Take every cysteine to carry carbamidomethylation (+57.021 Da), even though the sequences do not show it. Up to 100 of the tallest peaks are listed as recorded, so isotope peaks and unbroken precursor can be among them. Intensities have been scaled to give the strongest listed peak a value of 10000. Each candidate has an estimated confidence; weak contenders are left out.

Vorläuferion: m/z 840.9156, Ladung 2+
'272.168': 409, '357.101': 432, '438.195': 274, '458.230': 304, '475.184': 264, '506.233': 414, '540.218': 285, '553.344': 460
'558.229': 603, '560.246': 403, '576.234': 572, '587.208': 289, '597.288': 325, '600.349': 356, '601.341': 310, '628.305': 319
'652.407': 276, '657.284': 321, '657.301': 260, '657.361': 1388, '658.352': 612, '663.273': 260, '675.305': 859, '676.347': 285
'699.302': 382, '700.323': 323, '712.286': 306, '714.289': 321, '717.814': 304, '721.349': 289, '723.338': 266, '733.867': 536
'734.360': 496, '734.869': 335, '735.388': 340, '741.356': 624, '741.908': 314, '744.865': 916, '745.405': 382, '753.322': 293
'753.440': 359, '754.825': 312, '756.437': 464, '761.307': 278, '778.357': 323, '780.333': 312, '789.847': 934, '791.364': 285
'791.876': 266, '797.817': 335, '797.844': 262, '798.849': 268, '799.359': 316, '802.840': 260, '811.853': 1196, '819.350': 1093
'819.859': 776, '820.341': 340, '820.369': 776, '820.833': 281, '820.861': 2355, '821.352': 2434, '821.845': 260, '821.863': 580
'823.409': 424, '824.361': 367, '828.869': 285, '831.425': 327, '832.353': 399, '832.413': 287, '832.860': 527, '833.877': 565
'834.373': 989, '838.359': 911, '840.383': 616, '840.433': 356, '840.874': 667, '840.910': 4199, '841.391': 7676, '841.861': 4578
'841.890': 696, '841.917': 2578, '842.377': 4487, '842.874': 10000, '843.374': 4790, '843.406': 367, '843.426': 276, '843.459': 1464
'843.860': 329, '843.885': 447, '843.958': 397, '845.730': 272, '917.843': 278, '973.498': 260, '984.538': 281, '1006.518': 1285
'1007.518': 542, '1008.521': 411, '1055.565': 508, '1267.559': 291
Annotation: [(272.168, "y2"), (657.361, "y7"), (756.437, "y8"), (843.459, "y9"), (1006.518, "y10"), (475.184, "b5"), (576.234, "b6"), (675.305, "b7"), (838.359, "b8"), (558.229, "b6-H2O"), (657.301, "b7-H2O"), (840.910, "p++"), (1007.518, "y10 M+1"), (1008.521, "y10 M+2")]
Ranking:
- VTCGGTVYSVGGSIAPR, probability 0.90
Modifications: only the fixed ones
Chemical formula: C71H117N21O24S
Monoisotopic mass: 1679.8301 Da
Matched intensity: 16%
Termini: one end was not made by the enzyme

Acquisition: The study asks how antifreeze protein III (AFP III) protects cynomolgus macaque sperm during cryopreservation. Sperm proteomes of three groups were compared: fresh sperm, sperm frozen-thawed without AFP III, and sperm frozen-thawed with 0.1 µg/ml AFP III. The sample: organism: Macaca fascicularis; material: sperm. Proteolytic enzyme: trypsin. The peptides were measured on timsTOF Pro.